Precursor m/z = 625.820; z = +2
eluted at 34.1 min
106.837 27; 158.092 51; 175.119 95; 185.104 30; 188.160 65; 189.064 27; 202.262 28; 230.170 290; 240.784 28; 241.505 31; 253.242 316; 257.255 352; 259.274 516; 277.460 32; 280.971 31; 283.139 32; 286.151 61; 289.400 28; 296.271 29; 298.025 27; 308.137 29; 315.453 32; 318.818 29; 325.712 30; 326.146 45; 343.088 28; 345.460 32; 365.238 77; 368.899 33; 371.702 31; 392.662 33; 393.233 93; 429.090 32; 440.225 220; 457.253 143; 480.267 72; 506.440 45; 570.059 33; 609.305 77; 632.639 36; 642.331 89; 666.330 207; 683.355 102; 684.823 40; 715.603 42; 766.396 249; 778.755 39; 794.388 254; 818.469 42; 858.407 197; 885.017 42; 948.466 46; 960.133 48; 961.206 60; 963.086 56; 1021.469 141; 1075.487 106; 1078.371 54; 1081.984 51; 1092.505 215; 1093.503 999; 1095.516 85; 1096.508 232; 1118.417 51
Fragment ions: 175.119 (y1 +R), 457.253 (y4 +PGQ), 642.331 (y6 +GQ), 858.407 (y8 +SE), 393.233 (b1 +(+229.16)-Y), 480.267 (b2 +S), 609.305 (b3 +E), 666.330 (b4 +G), 794.388 (b5 +Q), 948.466 (b7 +PG), 158.092 (y1-NH3), 286.151 (y2-NH3), 440.225 (y4-NH3), 365.238 (a1), 766.396 (a5), 283.139 (internal GQP), 230.170 (cleaved tag)
What it could be: {"(+229.16)-YSEGQPGQR": 0.99}
Chemical formula: C50[13C]4H84N15[15N]O18 | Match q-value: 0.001 | Source protein: Glycine hydroxymethyltransferase (MGAL_10B012135, A0A8B6D5N5) | Location: 62-70 | Precursor neutral mass: 1249.625 Da

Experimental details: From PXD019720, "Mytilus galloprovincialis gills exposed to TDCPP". Organism of origin: Mytilus galloprovincialis. Recorded for this sample: run type: fraction series; material: gills; mixed conditions: control, solvent control (acetone) and TDCPP 10 µg/L at 7 and 28 days; extract: high pH reversed-phase peptide fraction; fraction: fraction 2. Protein cleavage by trypsin. The mass spectrometer was LTQ Orbitrap Elite.